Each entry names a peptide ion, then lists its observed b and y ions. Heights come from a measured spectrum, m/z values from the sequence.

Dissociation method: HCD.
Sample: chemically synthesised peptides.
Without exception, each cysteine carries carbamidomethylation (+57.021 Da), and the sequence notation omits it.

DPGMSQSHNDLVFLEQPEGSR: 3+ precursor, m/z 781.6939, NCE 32
[175.119, 15] = y1
[213.087, 15] = b2
[262.151, 2] = y2
[270.108, 29] = b3
[273.138, 11] = y5^2
[319.172, 24] = y3
[401.149, 8] = b4
[448.215, 5] = y4
[477.690, 19] = b9^2
[488.181, 3] = b5
[531.764, 4] = y9^2
[535.204, 62] = b10^2
[545.268, 100] = y5
[591.746, 39] = b11^2
[616.240, 3] = b6
[641.280, 32] = b12^2
[673.326, 48] = y6
[714.814, 9] = b13^2
[771.356, 4] = b14^2
[802.369, 75] = y7
[820.905, 4] = y14^2
[840.331, 3] = b8
[915.453, 45] = y8
[954.373, 10] = b9
[971.966, 3] = y17^2
[1062.521, 69] = y9
[1069.400, 18] = b10
[1161.590, 17] = y10
[1182.484, 23] = b11
[1274.674, 3] = y11
[1281.553, 24] = b12
[1389.701, 3] = y12
[1428.621, 9] = b13

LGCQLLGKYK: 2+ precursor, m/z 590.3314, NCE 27
[147.113, 22] = y1
[171.113, 9] = b2
[310.176, 32] = y2
[331.143, 25] = b3
[425.263, 1] = y7^2
[438.271, 6] = y3
[459.202, 19] = b4
[495.293, 56] = y4
[505.279, 75] = y8^2
[517.279, 2] = b9^2
[533.789, 100] = y9^2
[572.286, 26] = b5
[608.377, 50] = y5
[685.370, 15] = b6
[721.461, 38] = y6
[742.392, 6] = b7
[849.519, 30] = y7
[870.487, 10] = b8
[1009.550, 15] = y8
[1033.550, 22] = b9
[1066.571, 18] = y9

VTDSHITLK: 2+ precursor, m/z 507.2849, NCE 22
[147.113, 16] = y1
[201.123, 47] = b2
[260.197, 6] = y2
[316.150, 5] = b3
[349.713, 4] = y6^2
[361.245, 14] = y3
[403.182, 4] = b4
[407.227, 33] = y7^2
[457.751, 100] = y8^2
[474.329, 9] = y4
[540.241, 7] = b5
[611.388, 10] = y5
[653.325, 11] = b6
[698.420, 16] = y6
[754.373, 7] = b7
[813.446, 85] = y7
[867.457, 10] = b8
[914.494, 31] = y8

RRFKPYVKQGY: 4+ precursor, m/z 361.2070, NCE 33
[157.108, 16] = b2^2
[182.081, 61] = y1
[196.796, 2] = b4^3
[230.643, 5] = b3^2
[239.103, 10] = y2
[294.690, 69] = b4^2
[313.210, 7] = b2
[343.216, 9] = b5^2
[359.222, 2] = b8^3
[367.161, 8] = y3
[401.908, 11] = b9^3
[420.916, 9] = b10^3
[424.748, 71] = b6^2
[460.278, 100] = b3
[474.282, 59] = b7^2
[495.256, 27] = y4
[538.330, 26] = b8^2
[588.373, 5] = b4
[594.325, 6] = y5
[685.426, 3] = b5
[848.489, 4] = b6
[947.557, 2] = b7

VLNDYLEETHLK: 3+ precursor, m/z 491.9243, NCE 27
[147.113, 13] = y1
[213.160, 48] = b2
[249.655, 2] = y4^2
[260.197, 13] = y2
[314.177, 1] = y5^2
[327.203, 4] = b3
[378.698, 3] = y6^2
[397.256, 12] = y3
[435.240, 9] = y7^2
[442.230, 11] = b4
[498.303, 23] = y4
[516.772, 19] = y8^2
[574.285, 21] = y9^2
[605.293, 14] = b5
[627.346, 42] = y5
[631.307, 100] = y10^2
[687.849, 58] = y11^2
[718.377, 2] = b6
[756.389, 89] = y6
[869.473, 51] = y7
[1032.536, 23] = y8
[1147.563, 11] = y9
[1261.606, 2] = y10

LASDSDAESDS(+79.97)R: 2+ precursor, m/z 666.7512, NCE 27
[175.119, 8] = y1
[185.128, 84] = b2
[272.160, 14] = b3
[342.117, 11] = y2
[387.187, 18] = b4
[544.176, 27] = y4
[574.691, 31] = y10^2
[589.246, 9] = b6
[610.209, 13] = y11^2
[673.219, 17] = y5
[744.256, 31] = y6
[859.283, 30] = y7
[946.315, 43] = y8
[1061.342, 23] = y9
[1148.374, 100] = y10
[1219.411, 21] = y11

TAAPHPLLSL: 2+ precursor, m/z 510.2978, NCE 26
[132.102, 42] = y1
[173.092, 100] = b2
[219.134, 96] = y2
[244.129, 29] = b3
[332.218, 6] = y3
[344.692, 7] = b7^2
[388.737, 1] = y7^2
[401.235, 9] = b8^2
[424.255, 6] = y8^2
[444.751, 11] = b9^2
[478.241, 18] = b5
[542.355, 29] = y5
[575.294, 1] = b6
[679.414, 15] = y6
[688.378, 22] = b7
[776.466, 63] = y7
[801.462, 88] = b8
[847.504, 90] = y8
[888.494, 46] = b9
[918.541, 14] = y9

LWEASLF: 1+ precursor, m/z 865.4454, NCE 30
[166.086, 10] = y1
[279.170, 16] = y2
[300.171, 100] = b2
[429.213, 43] = b3
[500.250, 15] = b4
[587.282, 15] = b5
[700.366, 6] = b6